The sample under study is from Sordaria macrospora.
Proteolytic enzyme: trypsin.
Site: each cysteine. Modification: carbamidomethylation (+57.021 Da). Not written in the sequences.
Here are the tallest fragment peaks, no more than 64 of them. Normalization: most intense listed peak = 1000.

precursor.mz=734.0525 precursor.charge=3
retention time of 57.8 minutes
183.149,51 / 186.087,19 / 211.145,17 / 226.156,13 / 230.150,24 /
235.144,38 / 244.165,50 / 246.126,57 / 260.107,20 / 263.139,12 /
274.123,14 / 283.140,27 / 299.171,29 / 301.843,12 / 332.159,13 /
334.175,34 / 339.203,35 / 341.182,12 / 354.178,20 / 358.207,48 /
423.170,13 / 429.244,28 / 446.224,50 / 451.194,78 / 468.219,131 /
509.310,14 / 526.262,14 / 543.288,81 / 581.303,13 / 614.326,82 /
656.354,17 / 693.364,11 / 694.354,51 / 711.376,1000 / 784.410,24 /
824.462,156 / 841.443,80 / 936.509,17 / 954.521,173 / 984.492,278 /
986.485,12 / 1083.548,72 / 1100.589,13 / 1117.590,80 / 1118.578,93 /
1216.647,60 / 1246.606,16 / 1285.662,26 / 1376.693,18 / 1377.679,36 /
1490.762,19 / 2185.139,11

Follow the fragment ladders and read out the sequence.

The precursor's neutral mass is 2199.136 Da, given m/z 734.0525 and charge 3+.

The y ladder begins at 19.018 (water plus a proton) and is read from the C-terminus:
y2 244.165: +225.147 = possibly K + P
y3 358.207: +114.042 = N
y4 429.244: +71.037 = A
y6 614.326: +185.082 = possibly A + N, or G + Q
y7 711.376: +97.050 = P
y8 824.462: +113.086 = L/I
y9 984.492: +160.030 = C(+57.02)
y10 1083.548: +99.056 = V
y11 1246.606: +163.058 = Y
Spacing between the final y ion and MH+: 953.54 = a gap that this step does not resolve

Start at 1.007 (a proton) and follow the b series from the N-terminus:
b2 230.150: +229.143 = possibly K + T
b4 446.224: +216.074 = possibly D + T, or E + S
b5 543.288: +97.064 = P
b6 656.354: +113.066 = L/I
b7 784.410: +128.056 = Q
b8 841.443: +57.033 = G
b9 954.521: +113.078 = L/I
b10 1117.590: +163.069 = Y
b11 1216.647: +99.057 = V
b12 1376.693: +160.046 = C(+57.02)

The steps fix [gap 229.143][gap 216.074]PLQGLYVCLP[gap 185.082]AN[gap 225.147], where a mass stands for residues that they leave open. L is written for L/I.

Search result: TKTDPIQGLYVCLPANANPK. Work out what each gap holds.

Gap 229.143 -> TK (229.143)
Gap 216.074 -> TD (216.075)
Gap 185.082 -> AN (185.080)
Gap 225.147 -> PK (225.148)
Whole peptide: calculated 2199.136 Da, measured 2199.136.

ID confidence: 0.99
Identified fragments:
183.15: internal PI-CO
186.09: internal QG
211.15: internal PI
226.16: y_2-H2O
230.15: b_2
244.17: y_2
246.13: internal CL-CO
260.11: internal VC
263.14: b_5-H2O++
274.12: internal CL
283.14: internal PAN
299.17: internal IQG
334.18: internal GLY
339.20: internal PIQ
341.18: y_3-NH3
354.18: internal PANA
358.21: y_3
423.17: internal YVC
429.24: y_4
446.22: b_4
468.22: internal PANAN
509.31: internal PIQGL
526.26: y_5-NH3
543.29: b_5
614.33: y_6
656.35: b_6
694.35: y_7-NH3
711.38: y_7
784.41: b_7
824.46: y_8
841.44: b_8
936.51: b_9-H2O
954.52: b_9
984.49: y_9
1083.55: y_10
1117.59: b_10
1216.65: b_11
1246.61: y_11
1376.69: b_12